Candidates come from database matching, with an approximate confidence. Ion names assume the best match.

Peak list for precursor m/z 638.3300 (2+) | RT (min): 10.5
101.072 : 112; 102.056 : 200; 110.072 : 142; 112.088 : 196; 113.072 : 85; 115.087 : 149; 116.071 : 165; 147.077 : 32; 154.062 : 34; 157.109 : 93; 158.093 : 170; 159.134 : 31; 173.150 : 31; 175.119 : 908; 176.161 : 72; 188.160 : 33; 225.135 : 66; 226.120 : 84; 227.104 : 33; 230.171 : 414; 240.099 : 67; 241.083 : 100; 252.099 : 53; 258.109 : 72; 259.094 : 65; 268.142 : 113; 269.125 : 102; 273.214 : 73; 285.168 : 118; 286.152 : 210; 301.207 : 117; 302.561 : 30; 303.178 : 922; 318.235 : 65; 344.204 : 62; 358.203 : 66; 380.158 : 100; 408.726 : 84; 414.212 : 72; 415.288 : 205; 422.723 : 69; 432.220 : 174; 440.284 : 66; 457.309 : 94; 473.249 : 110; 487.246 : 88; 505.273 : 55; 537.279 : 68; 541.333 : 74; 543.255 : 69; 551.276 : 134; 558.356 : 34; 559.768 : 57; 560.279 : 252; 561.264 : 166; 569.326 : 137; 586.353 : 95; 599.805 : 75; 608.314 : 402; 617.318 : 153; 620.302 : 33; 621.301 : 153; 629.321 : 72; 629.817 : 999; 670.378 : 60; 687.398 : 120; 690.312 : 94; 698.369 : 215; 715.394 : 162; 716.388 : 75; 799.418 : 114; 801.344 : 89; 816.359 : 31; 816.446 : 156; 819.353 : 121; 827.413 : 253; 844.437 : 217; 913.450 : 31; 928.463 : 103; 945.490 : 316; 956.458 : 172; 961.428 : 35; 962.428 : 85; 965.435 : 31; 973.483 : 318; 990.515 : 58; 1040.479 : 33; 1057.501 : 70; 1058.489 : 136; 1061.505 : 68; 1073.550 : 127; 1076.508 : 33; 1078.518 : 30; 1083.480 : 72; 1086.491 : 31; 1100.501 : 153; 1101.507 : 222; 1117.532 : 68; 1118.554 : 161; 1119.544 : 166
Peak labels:
  101.072 imm Q
  102.056 imm E
  112.088 imm R-NH3
  157.109 y(1)-H2O
  158.093 y(1)-NH3
  175.119 y(1)
  230.171 tag ion
  240.099 internal EQ-H2O
  241.083 internal EE-H2O
  258.109 internal EQ
  259.094 internal EE
  273.214 a(1)
  285.168 y(2)-H2O
  286.152 y(2)-NH3
  301.207 b(1)
  303.178 y(2)
  358.203 b(4) 2+
  414.212 y(3)-H2O
  422.723 b(5) 2+
  432.220 y(3)
  440.284 b(2)-NH3
  457.309 b(2)
  487.246 b(6) 2+
  543.255 y(4)-H2O
  551.276 b(7) 2+
  558.356 a(3)
  561.264 y(4)
  569.326 b(3)-NH3
  586.353 b(3)
  629.321 prec-H2O 2+
  629.817 prec-NH3 2+
  687.398 a(4)
  690.312 y(5)
  698.369 b(4)-NH3
  715.394 b(4)
  801.344 y(6)-H2O
  816.446 a(5)
  819.353 y(6)
  827.413 b(5)-NH3
  844.437 b(5)
  945.490 a(6)
  956.458 b(6)-NH3
  973.483 b(6)
Putative peptide: (tmt)-AREEEEQR
Confidence: 99%
Elemental formula: C48[13C]4H87N16[15N]O20; Monoisotopic mass: 1274.6418 Da; Error: +2.9 ppm; Share of listed intensity explained: 62%; Backbone bonds with an ion: 7 of 7; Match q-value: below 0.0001; Protein: Nexilin (Nexn, Q7TPW1); Residues: 454-461; Species: Mus musculus; Residues whose order the peaks leave open: none

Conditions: The biological material was derived from Mus musculus. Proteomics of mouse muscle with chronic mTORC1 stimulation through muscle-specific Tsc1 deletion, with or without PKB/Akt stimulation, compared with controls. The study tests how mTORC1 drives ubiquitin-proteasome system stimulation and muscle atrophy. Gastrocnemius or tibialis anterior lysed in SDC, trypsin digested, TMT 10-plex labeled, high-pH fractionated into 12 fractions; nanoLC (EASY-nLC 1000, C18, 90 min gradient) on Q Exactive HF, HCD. Experimental condition: material: skeletal muscle. Enzyme: trypsin. Instrument used: Q Exactive HF.